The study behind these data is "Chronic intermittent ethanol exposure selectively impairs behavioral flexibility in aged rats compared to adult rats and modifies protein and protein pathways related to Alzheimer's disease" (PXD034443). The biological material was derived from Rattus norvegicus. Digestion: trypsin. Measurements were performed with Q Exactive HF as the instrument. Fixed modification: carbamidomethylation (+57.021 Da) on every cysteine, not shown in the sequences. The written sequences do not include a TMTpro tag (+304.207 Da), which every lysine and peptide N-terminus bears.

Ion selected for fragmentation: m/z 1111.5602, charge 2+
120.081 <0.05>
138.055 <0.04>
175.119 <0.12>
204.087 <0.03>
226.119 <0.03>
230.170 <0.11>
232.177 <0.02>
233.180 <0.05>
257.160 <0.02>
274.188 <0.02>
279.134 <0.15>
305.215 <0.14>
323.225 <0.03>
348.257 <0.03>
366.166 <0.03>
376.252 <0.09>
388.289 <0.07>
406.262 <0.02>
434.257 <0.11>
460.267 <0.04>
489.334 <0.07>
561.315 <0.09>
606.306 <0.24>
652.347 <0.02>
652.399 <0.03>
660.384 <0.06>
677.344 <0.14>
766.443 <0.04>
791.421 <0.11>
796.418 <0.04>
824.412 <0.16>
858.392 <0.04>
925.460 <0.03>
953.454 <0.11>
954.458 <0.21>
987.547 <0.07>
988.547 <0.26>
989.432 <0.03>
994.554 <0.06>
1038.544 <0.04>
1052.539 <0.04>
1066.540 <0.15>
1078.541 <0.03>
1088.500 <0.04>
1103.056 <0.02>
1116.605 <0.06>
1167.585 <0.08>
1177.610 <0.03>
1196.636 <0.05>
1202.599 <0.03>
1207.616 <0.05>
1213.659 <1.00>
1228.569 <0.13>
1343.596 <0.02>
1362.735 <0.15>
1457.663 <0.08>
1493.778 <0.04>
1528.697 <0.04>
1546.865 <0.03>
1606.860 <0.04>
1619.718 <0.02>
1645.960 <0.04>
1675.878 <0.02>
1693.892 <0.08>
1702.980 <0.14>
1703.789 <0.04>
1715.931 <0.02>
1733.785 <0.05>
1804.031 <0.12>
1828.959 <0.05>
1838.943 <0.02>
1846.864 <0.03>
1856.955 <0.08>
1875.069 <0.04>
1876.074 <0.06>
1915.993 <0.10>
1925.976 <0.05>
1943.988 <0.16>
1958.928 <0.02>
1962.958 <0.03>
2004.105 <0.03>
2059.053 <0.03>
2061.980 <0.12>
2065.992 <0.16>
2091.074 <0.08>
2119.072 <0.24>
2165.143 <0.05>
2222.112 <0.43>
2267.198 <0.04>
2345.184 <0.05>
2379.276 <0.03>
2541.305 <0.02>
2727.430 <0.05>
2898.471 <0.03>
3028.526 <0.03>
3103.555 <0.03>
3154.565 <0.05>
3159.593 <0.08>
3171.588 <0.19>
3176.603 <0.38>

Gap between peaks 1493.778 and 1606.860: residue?
Gap: 113.082 | Match: leucine or isoleucine (L/I) | Residue mass: 113.084

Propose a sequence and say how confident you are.
* AIYNIDRPDMISYSPY (99%)

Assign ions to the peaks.
279.134 -> y2; 305.215 -> whole tag; 348.257 -> a1; 366.166 -> y3; 376.252 -> b1; 489.334 -> b2; 652.399 -> b3; 766.443 -> b4; 858.392 -> y14-H2O++; 994.554 -> b6; 1103.056 -> parent-NH3++; 1228.569 -> y10; 1343.596 -> y11; 1362.735 -> b9; 1493.778 -> b10; 1606.860 -> b11; 1675.878 -> b12-H2O; 1693.892 -> b12; 1733.785 -> y14; 1828.959 -> a13; 1838.943 -> b13-H2O; 1846.864 -> y15; 1856.955 -> b13; 1915.993 -> a14; 1925.976 -> b14-H2O; 1943.988 -> b14; 2222.112 -> parent

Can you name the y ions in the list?
y2, y3, y10, y11, y14 and y15.

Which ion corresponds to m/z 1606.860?
That peak, m/z 1606.860, is b11: the first 11 residues (AIYNIDRPDMI), charge 1+.

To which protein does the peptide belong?
Actin-binding LIM protein 2 (Ablim2, Q6KC51), residues 321 to 336 (not unique: other genes encoding it, 1).

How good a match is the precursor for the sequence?
m/z calculated: 1111.5598. Resulting error: +0.4 ppm.